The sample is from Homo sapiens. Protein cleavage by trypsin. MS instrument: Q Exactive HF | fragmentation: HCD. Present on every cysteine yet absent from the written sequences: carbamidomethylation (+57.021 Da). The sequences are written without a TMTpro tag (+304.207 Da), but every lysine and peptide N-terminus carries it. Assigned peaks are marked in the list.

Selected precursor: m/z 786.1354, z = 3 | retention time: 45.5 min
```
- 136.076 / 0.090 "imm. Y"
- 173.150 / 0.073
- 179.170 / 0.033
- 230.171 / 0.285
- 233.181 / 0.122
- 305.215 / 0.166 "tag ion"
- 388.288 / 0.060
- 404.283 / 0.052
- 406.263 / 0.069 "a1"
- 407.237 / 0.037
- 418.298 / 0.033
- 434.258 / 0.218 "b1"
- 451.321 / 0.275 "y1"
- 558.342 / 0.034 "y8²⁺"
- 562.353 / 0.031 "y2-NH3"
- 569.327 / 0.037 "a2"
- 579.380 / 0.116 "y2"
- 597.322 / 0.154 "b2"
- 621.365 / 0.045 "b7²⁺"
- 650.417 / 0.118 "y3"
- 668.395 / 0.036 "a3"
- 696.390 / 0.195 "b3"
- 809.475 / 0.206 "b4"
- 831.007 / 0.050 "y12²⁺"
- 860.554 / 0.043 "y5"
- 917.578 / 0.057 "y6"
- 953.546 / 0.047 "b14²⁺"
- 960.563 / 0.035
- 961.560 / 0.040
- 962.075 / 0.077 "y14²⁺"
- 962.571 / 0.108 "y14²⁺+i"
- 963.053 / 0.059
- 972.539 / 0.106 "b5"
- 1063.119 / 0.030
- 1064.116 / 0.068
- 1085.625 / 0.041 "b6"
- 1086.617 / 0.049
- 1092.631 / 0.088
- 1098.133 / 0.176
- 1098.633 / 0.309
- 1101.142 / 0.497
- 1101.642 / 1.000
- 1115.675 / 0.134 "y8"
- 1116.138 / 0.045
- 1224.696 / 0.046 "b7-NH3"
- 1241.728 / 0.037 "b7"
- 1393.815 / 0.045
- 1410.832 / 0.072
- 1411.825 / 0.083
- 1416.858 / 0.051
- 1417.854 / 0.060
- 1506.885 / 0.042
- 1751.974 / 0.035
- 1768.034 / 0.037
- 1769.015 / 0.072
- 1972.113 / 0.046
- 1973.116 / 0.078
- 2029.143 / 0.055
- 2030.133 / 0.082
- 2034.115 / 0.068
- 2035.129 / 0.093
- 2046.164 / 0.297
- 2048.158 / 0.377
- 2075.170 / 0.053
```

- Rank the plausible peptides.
  - EYVLYLRPTGPLAQK 99%

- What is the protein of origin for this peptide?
  Ubiquitin-associated and SH3 domain-containing protein B (UBASH3B, Q8TF42), residues 89 to 103.

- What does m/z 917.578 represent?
  m/z 917.578 is identified as y6, representing the last 6 residues (GPLAQK), charge 1+.

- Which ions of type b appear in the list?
  b1, b2, b3, b4, b5, b6, b7 and b14.

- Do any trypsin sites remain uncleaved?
  There are none.